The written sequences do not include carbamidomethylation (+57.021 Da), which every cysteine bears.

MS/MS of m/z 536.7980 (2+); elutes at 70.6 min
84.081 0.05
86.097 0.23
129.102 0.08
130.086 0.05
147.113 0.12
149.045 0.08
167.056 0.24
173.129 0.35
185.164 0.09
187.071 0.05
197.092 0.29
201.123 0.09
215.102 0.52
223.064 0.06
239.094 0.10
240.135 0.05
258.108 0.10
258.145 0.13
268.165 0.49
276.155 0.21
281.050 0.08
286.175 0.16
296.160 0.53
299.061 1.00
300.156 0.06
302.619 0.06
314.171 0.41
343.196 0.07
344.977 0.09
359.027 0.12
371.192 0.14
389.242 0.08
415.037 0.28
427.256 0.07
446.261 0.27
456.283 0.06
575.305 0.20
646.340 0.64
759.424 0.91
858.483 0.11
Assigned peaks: Imm-K-NH3 at 84.081 | Imm-L/I at 86.097 | y1-H2O at 129.102 | y1-NH3 at 130.086 | y1 at 147.113 | TV-CO internal at 173.129 | EG internal at 187.071 | b2-H2O at 197.092 | TV internal at 201.123 | b2 at 215.102 | AEG internal at 258.108 | y2-H2O at 258.145 | y2 at 276.155 | a3 at 286.175 | b3-H2O at 296.160 | EGL internal at 300.156 | b3 at 314.171 | IAEG internal at 371.192 | y3 at 389.242 | b4 at 427.256 | y4 at 446.261 | y5 at 575.305 | y6 at 646.340 | y7 at 759.424 | y8 at 858.483
Peptide call: [Acetyl]-ATVIAEGLEK (prob. 0.99)
Modifications: acetylation on the N-terminus | Monoisotopic mass: 1071.5812 Da | Source protein: Catalase (ASPBRDRAFT_130627, A0A1L9UD77) | Protein positions: 2-11 | Measured neutral mass: 1071.581 Da | Stretches of unproven order: A1-T2

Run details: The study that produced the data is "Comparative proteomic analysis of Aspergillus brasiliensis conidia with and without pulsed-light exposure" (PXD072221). This one is from Aspergillus brasiliensis CBS 101740. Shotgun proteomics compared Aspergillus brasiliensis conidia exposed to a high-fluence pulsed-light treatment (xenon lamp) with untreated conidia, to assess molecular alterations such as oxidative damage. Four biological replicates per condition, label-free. Sample details: strain: CBS 101740; material: conidia; treatment: pulsed light; dose: 1.24 J/cm2. Enzyme: trypsin. Run on Q Exactive HF.